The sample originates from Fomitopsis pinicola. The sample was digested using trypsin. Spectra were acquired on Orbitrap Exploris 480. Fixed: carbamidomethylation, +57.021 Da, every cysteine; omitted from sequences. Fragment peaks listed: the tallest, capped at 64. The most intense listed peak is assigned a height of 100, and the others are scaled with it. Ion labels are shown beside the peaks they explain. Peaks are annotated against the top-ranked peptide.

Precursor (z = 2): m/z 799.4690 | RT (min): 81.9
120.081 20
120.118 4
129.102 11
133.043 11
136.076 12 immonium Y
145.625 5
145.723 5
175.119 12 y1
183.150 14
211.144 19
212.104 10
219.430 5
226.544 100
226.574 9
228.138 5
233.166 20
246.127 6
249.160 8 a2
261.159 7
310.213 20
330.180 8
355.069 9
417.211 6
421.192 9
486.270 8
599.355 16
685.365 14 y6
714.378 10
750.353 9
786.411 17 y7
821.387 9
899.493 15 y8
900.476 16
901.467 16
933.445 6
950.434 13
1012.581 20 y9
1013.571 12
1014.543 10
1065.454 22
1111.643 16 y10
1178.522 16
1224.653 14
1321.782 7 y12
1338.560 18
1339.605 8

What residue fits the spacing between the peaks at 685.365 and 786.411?
The step is 101.046; threonine (T) has residue mass 101.048 and matches it.

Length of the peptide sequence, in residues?
Its length is 14 residues.

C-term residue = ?
R, that is, arginine.

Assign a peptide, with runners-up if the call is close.
YIPIVLLTPQSTPR (99%)
Probable second peptide in the scan: IFCLDEADEMLSR (2+, m/z 799.86): 261.159 b2, 421.192 b3, 821.387 y7, 1065.454 y9, 1338.560 y11